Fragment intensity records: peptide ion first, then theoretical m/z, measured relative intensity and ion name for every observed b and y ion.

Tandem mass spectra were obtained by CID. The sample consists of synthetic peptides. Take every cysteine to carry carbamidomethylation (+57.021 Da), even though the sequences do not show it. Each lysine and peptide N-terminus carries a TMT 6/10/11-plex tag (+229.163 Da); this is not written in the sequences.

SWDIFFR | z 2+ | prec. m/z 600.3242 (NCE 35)
175.119 4 y1
317.202 5 b1
322.187 2 y2
469.256 3 y3
503.282 4 b2
582.340 100 y4
618.308 93 b3
697.367 6 y5
731.393 15 b4
878.461 21 b5
883.446 5 y6
1025.529 12 b6

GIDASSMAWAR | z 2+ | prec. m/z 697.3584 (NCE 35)
287.192 10 b1
400.276 10 b2
432.235 2 y3
503.272 3 y4
515.303 91 b3
586.340 6 b4
634.313 4 y5
673.372 8 b5
721.345 4 y6
760.404 12 b6
808.377 9 y7
879.414 100 y8
891.444 12 b7
962.481 38 b8
994.441 18 y9
1107.525 4 y10
1148.561 10 b9
1219.598 12 b10

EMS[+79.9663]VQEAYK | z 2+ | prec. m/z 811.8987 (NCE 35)
359.213 34 b1
376.276 52 y1
434.242 1 y5 2+
483.777 1 y6 2+
490.253 33 b2
539.339 40 y2
567.276 2 y7 2+
610.376 74 y3
657.252 10 b3
739.419 48 y4
756.320 6 b4
867.477 58 y5
884.379 18 b5
966.546 100 y6
1013.421 31 b6
1084.458 22 b7
1133.544 15 y7
1247.522 28 b8
1264.585 10 y8

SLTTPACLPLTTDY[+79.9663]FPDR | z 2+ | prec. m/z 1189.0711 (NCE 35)
387.199 10 y3
430.286 17 b2
531.334 31 b3
534.267 10 y4
604.255 12 y9 2+
632.382 67 b4
652.782 2 y10 2+
729.434 5 b5
777.297 60 y5
800.472 19 b6
824.857 2 y13 2+
873.384 4 y14 2+
892.324 17 y6
923.908 3 y15 2+
960.502 42 b7
974.432 4 y16 2+
993.371 24 y7
1030.974 8 y17 2+
1073.586 92 b8
1094.419 34 y8
1170.639 3 b9
1207.503 12 y9
1283.723 28 b10
1304.556 100 y10
1384.771 13 b11
1417.640 20 y11
1485.818 6 b12
1577.671 8 y12
1600.845 39 b13
1648.708 24 y13
1745.760 55 y14
1843.875 2 b14
1846.808 11 y15
1947.856 10 y16
1990.943 7 b15